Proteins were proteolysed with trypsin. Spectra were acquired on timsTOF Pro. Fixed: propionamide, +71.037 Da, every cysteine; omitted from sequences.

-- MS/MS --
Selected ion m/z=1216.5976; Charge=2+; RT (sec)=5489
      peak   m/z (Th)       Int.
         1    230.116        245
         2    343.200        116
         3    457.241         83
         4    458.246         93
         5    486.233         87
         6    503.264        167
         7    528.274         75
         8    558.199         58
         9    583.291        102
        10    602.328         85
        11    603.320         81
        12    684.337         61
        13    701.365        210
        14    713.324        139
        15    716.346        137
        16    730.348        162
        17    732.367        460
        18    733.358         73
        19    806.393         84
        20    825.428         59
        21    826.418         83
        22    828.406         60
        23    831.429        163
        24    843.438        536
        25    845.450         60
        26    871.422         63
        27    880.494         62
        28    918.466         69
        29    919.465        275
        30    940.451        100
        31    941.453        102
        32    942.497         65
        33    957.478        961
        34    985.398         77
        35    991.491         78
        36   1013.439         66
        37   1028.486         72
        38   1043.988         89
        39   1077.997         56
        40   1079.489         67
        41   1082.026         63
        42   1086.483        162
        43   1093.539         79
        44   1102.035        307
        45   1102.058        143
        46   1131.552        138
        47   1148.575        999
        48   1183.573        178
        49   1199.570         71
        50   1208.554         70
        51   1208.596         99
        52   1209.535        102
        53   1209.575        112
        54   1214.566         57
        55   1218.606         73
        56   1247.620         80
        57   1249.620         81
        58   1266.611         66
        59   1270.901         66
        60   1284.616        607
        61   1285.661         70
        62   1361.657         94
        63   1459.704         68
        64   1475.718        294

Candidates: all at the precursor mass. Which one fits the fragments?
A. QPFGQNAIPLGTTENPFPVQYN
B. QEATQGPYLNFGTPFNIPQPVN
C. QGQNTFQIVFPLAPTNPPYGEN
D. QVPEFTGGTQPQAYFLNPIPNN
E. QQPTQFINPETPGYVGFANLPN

Answer: E

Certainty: very high
Assignments: 230.116 (y2) | 343.200 (y3) | 457.241 (y4) | 503.264 (internal QFIN) | 528.274 (y5) | 583.291 (b5) | 701.365 (internal PTQFIN) | 713.324 (b6-NH3) | 730.348 (b6) | 732.367 (y7) | 825.428 (b7-H2O) | 826.418 (b7-NH3) | 831.429 (y8) | 843.438 (b7) | 940.451 (b8-NH3) | 941.453 (b8-NH3 M+1) | 957.478 (b8) | 1131.552 (y11-NH3) | 1148.575 (y11) | 1183.573 (b10) | 1249.620 (y12) | 1266.611 (b11-H2O) | 1284.616 (b11) | 1361.657 (y13-NH3) | 1475.718 (y14)